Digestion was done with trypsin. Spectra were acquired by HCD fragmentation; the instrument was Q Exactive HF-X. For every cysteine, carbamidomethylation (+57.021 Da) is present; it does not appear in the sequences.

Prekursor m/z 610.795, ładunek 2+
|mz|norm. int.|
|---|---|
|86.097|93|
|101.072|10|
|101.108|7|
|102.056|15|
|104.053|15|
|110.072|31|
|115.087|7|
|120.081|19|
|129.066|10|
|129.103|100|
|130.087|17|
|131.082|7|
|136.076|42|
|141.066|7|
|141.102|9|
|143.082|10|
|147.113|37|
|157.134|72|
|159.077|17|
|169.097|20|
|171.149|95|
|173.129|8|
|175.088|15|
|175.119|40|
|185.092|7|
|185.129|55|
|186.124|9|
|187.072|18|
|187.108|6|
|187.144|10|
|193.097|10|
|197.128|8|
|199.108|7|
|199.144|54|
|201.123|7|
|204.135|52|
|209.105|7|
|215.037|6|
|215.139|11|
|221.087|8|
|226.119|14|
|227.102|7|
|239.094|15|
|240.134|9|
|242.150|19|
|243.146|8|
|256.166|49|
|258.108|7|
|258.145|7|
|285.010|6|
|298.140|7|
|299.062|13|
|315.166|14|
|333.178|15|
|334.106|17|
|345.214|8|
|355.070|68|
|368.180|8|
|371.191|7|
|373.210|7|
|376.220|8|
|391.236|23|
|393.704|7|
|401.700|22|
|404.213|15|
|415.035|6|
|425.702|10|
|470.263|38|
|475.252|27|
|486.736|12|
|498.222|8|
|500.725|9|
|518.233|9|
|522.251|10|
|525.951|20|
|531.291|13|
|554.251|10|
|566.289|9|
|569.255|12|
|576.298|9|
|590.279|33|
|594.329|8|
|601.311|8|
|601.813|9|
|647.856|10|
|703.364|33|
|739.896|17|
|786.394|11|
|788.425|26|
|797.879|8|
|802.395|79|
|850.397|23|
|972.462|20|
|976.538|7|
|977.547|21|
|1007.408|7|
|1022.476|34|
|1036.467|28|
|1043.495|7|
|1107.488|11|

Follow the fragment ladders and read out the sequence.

The precursor at m/z 610.795, charge 2+, has a neutral mass of 1219.575 Da.

y ions: C-terminus first, starting mass water plus a proton (19.018):
y1 147.113: +128.095 = K
y2 204.135: +57.022 = G
y3 333.178: +129.043 = E
y4 404.213: +71.035 = A
y5 475.252: +71.039 = A
y6 590.279: +115.027 = D
y7 703.364: +113.085 = L/I
y8 850.397: +147.033 = M(+15.99)
y? 1036.467: +186.070 = maybe W, or A + D, or E + G; order not shown
y? 1107.488: +71.021 = A
Beyond the last y ion, up to the whole peptide (MH+): 113.09 = L/I

Reading the b ions from the N-terminus, with a proton (1.007) as the start:
b2 185.129: +184.122 = maybe A + L/I; order not shown
b3 242.150: +57.021 = G
b4 371.191: +129.041 = E
b5 518.233: +147.042 = M(+15.99)

The peptide in the match is LAGEM[Oxidation]LDAAEGK, at 1219.575 Da by calculation. These steps cannot tell L from I.

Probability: 0.99
Explained peaks:
- Imm-L/I, 86.097
- Imm-K, 101.108
- Imm-E, 102.056
- Imm-M, 104.053
- y1-H2O, 129.103
- y1-NH3, 130.087
- y1, 147.113
- a2, 157.134
- b2, 185.129
- y2-H2O, 186.124
- y2-NH3, 187.108
- y2, 204.135
- b3, 242.150
- int. AGE, 258.108
- y3-H2O, 315.166
- y3, 333.178
- int. GEM[Oxidation], 334.106
- b4, 371.191
- y8-CH4SO²⁺, 393.704
- y4, 404.213
- y8²⁺, 425.702
- y5, 475.252
- b5, 518.233
- y11-CH4SO²⁺, 522.251
- y11²⁺, 554.251
- y6, 590.279
- y7, 703.364
- y8, 850.397
- y10-CH4SO, 972.462
- y10, 1036.467
- y11-CH4SO, 1043.495
- y11, 1107.488
Probable co-eluting peptide: VVGYPEAEAASK (2+), giving b2 199.144, b3 256.166, y4 376.220, y6 576.298, y8 802.395, y10 1022.476